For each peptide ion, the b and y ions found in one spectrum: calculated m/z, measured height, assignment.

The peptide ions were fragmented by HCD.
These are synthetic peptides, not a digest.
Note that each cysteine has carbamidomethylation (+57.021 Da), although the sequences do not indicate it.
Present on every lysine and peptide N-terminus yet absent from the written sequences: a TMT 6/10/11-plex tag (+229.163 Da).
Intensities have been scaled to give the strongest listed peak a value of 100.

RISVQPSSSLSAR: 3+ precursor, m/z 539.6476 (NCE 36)
175.1190 34 y1
193.6393 6 b1(2+)
246.1561 3 y2
250.1813 2 b2(2+)
293.6974 8 b3(2+)
333.1881 8 y3
343.2315 8 b4(2+)
386.2713 3 b1
402.7141 17 y8(2+)
407.2608 65 b5(2+)
446.2722 7 y4
455.7872 8 b6(2+)
499.3032 14 b7(2+)
533.3042 15 y5
542.8193 8 b8(2+)
586.3353 23 b9(2+)
620.3362 30 y6
642.8773 11 b10(2+)
685.4558 12 b4
686.3933 14 b11(2+)
707.3682 33 y7
721.9119 7 b12(2+)
804.4210 100 y8
813.5144 20 b5
932.4796 6 y9
1031.5480 3 y10
1118.5801 2 y11
1171.6632 2 b9
1231.6641 2 y12

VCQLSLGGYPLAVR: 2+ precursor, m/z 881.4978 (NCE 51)
175.1190 100 y1
274.1874 11 y2
329.2386 81 b1
345.2245 8 y3
458.3085 3 y4
489.2693 69 b2
555.3613 13 y5
617.3278 73 b3
718.4246 2 y6
730.4119 29 b4
775.4461 2 y7
817.4440 31 b5
832.4676 3 y8
930.5280 5 b6
945.5516 2 y9
987.5494 11 b7
1032.5836 1 y10
1044.5709 8 b8

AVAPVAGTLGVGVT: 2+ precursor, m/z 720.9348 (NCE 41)
120.0655 3 y1
219.1339 3 y2
301.2073 17 b1
400.2757 34 b2
471.3128 100 b3
568.3656 10 b4
667.4340 95 b5
738.4711 37 b6
795.4926 34 b7
896.5403 25 b8
1009.6243 3 b9
1066.6458 7 b10

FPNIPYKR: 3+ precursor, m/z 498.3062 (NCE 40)
175.1190 40 y1
266.6920 1 y2(2+)
377.2386 96 b1
396.7501 17 y4(2+)
453.2921 6 y5(2+)
474.2914 6 b2
510.3136 4 y6(2+)
532.3768 2 y2
558.8400 100 y7(2+)
588.3343 91 b3
695.4402 3 y3
701.4184 19 b4
792.4929 38 y4
905.5770 4 y5
1019.6199 6 y6
1116.6727 13 y7

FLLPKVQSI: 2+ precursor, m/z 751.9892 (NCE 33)
132.1019 1 y1
219.1339 1 y2
347.1925 2 y3
377.2386 73 b1
450.7894 4 y6(2+)
490.3227 81 b2
507.3315 1 y7(2+)
529.3624 30 b5(2+)
578.8965 51 b6(2+)
603.4067 100 b3
642.9258 75 b7(2+)
686.4418 36 b8(2+)
700.4595 1 b4
803.5188 3 y5
900.5716 70 y6
1013.6556 18 y7
1126.7397 15 y8
1156.7858 1 b6

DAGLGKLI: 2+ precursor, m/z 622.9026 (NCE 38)
345.1971 100 b1
415.2891 2 y6(2+)
416.2343 31 b2
473.2557 32 b3
500.8132 81 b6(2+)
557.3552 68 b7(2+)
586.3398 31 b4
602.4438 12 y3
643.3613 16 b5
659.4653 41 y4
772.5494 10 y5
829.5709 29 y6
900.6080 45 y7

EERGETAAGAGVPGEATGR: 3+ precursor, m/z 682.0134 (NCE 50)
175.1190 69 y1
232.1404 25 y2
322.6819 14 b3(2+)
333.1881 15 y3
344.1747 4 y7(2+)
351.1926 5 b4(2+)
359.2128 37 b1
404.2252 58 y4
415.7139 19 b5(2+)
466.2378 16 b6(2+)
488.2554 41 b2
501.7563 21 b7(2+)
533.2678 16 y5
537.2749 25 b8(2+)
557.2860 5 y13(2+)
565.7856 74 b9(2+)
590.2892 73 y6
601.3041 22 b10(2+)
607.8098 6 y14(2+)
629.8149 36 b11(2+)
644.3565 8 b3
687.3420 100 y7
701.3780 3 b4
786.4105 11 y8
830.4205 8 b5
843.4319 16 y9
931.4683 6 b6
971.4905 21 y11
1002.5054 8 b7
1042.5276 8 y12
1073.5425 6 b8
1113.5647 19 y13
1130.5640 16 b9
1201.6011 8 b10
1214.6124 7 y14
1258.6226 19 b11

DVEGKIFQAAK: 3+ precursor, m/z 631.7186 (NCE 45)
345.1971 100 b1
376.2757 51 y1
444.2656 29 b2
447.3128 29 y2
494.2974 20 b5(2+)
518.3500 28 y3
550.8394 8 b6(2+)
573.3082 19 b3
624.3737 9 b7(2+)
630.3297 8 b4
646.4086 11 y4
660.9238 3 y8(2+)
688.4030 8 b8(2+)
723.9215 3 b9(2+)
725.4451 2 y9(2+)
759.4401 4 b10(2+)
774.9793 1 y10(2+)
793.4769 16 y5
906.5610 5 y6
987.5875 2 b5

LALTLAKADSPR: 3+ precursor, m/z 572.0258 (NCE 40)
175.1190 34 y1
272.1717 14 y2
343.2543 31 b1
359.2037 100 y3
414.2914 32 b2
451.7665 2 y6(2+)
474.2307 5 y4
487.2850 4 y7(2+)
527.3754 24 b3
543.8271 4 y8(2+)
545.2678 7 y5
585.4047 15 b7(2+)
594.3509 9 y9(2+)
620.9233 6 b8(2+)
628.4232 24 b4
650.8929 8 y10(2+)
678.4368 63 b9(2+)
686.4115 20 y11(2+)
721.9528 10 b10(2+)
741.5072 11 b5
770.4792 9 b11(2+)
812.5443 10 b6
902.5257 4 y6
973.5628 8 y7
1086.6469 7 y8
1187.6946 9 y9
1300.7786 3 y10
1371.8157 4 y11

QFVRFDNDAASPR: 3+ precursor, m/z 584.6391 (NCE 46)
120.0811 100 imm F
175.1190 89 y1
272.1717 44 y2
358.2288 100 b1
359.2037 15 y3
380.7370 19 b4(2+)
430.2408 29 y4
454.2712 4 b5(2+)
501.2780 96 y5
505.2972 87 b2
511.7847 39 b6(2+)
568.8062 14 b7(2+)
604.3656 29 b3
616.3049 14 y6
626.3196 96 b8(2+)
661.8382 19 b9(2+)
697.3568 6 b10(2+)
697.8442 5 y12(2+)
730.3478 27 y7
845.3748 8 y8
992.4432 11 y9

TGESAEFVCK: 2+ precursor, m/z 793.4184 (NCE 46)
331.2179 49 b1
376.2757 40 y1
388.2393 33 b2
517.2819 84 b3
536.3064 56 y2
604.3140 81 b4
635.3748 19 y3
675.3511 59 b5
782.4432 12 y4
804.3937 100 b6
911.4858 4 y5
951.4621 22 b7
982.5229 2 y6
1050.5305 3 b8
1069.5549 2 y7

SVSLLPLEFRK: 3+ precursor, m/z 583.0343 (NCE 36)
266.6920 2 y2(2+)
317.2022 17 b1
340.2263 100 y3(2+)
376.2757 25 y1
404.7476 3 y4(2+)
416.2707 11 b2
461.2896 1 y5(2+)
503.3027 24 b3
509.8160 22 y6(2+)
532.3768 1 y2
566.3580 8 y7(2+)
616.3867 54 b4
622.9000 5 y8(2+)
666.4161 16 y9(2+)
679.4453 4 y3
686.4135 6 b10(2+)
715.9503 12 y10(2+)
729.4708 54 b5
808.4879 2 y4
826.5236 1 b6
921.5719 2 y5
939.6076 3 b7
1018.6247 25 y6
1068.6503 9 b8
1131.7087 5 y7
1244.7928 2 y8
1331.8248 3 y9